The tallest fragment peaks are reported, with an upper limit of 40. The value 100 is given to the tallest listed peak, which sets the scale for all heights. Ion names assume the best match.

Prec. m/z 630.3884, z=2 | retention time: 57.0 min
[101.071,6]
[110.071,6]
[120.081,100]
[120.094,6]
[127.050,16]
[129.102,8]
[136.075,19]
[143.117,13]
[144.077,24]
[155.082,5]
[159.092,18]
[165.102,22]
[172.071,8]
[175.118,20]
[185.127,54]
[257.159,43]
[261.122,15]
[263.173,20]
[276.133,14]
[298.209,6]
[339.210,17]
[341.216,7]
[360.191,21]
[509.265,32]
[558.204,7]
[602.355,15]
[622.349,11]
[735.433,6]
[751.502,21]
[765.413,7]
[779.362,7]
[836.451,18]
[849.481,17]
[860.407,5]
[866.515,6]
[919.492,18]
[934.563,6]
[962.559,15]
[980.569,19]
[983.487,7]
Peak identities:
mz,ion
185.127,y1
298.209,y2
751.502,y6
980.569,y8
509.265,b4
622.349,b5
735.433,b6
849.481,b7
962.559,b8
263.173,b2-NH3
934.563,a8
341.216,int LLN
Ranking:
1) LR[Label:13C(6)15N(4)]NDLLNIIR[Label:13C(6)15N(4)] 0.99
Modifications: a heavy SILAC label on R2 and a heavy SILAC label on R10; Chemical formula: C42[13C]12H98N10[15N]8O15; Monoisotopic mass: 1258.7624 Da; Mass error: -0.2 ppm; Share of listed intensity explained: 31%; Source protein: Telomeric repeat-binding factor 2 (TERF2, Q15554); Residues: 233-242; Species: Homo sapiens

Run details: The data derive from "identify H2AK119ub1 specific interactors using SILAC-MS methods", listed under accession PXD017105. Origin (species): Homo sapiens. The sample: strain: HEK293T; material: nuclear extract pull-down; extract: mononucleosome pull-down, in-gel digest; bait: H2AK119ub1 mononucleosome and unmodified H2A mononucleosome mixed. The protein sample was treated with trypsin for digestion. Instrument and fragmentation method: Q Exactive, HCD.